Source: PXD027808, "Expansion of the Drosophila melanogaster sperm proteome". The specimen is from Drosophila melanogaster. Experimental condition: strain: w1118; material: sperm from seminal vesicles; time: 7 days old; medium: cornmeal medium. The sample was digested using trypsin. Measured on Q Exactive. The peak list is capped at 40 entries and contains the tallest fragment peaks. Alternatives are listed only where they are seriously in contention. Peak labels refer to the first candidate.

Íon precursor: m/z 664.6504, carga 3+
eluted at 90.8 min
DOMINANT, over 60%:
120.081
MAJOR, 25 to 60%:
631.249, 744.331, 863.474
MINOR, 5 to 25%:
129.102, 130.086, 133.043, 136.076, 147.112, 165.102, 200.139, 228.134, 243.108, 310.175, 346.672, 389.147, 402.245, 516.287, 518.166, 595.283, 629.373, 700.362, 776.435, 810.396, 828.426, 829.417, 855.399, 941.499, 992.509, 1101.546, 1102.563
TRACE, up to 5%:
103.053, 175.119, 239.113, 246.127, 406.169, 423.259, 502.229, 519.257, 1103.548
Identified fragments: imm F 120.081 | y1-H2O 129.102 | y1-NH3 130.086 | imm C(cam) 133.043 | imm Y 136.076 | y1 147.112 | b2 243.108 | y2 310.175 | internal C[Carbamidomethyl]DI 389.147 | internal QNY 406.169 | y3 423.259 | internal C[Carbamidomethyl]DIL 502.229 | b4 518.166 | internal IQNY 519.257 | b5 631.249 | y5 700.362 | b6 744.331 | y6 828.426 | y7 941.499 | y8 1101.546
Best candidate: NQC[Carbamidomethyl]DILFC[Carbamidomethyl]IQNYIYK
Conf.: 99%
Next best: none close
Mods: carbamidomethylation on C3 and carbamidomethylation on C8
Molecular formula: C89H134N22O26S2
Calculated mass: 1990.9281 Da
Mass error: +0.6 ppm
Protein match: GH12158p (anon-WO0140519.42, Q9VFT7)
Location: 272-286
Species: Drosophila melanogaster
Measured neutral mass: 1990.929 Da
Order taken from the database: N1-Q2, C3-D4, N11-Y12
Likely also present: THNLEPYFESFINNLR/3 at m/z 665.32, with y1 175.119 | b2 239.113 | y3 402.245 | y4 516.287 | b5 595.283 | y5 629.373 | y6 776.435 | b7 855.399 | y7 863.474 | y8 992.509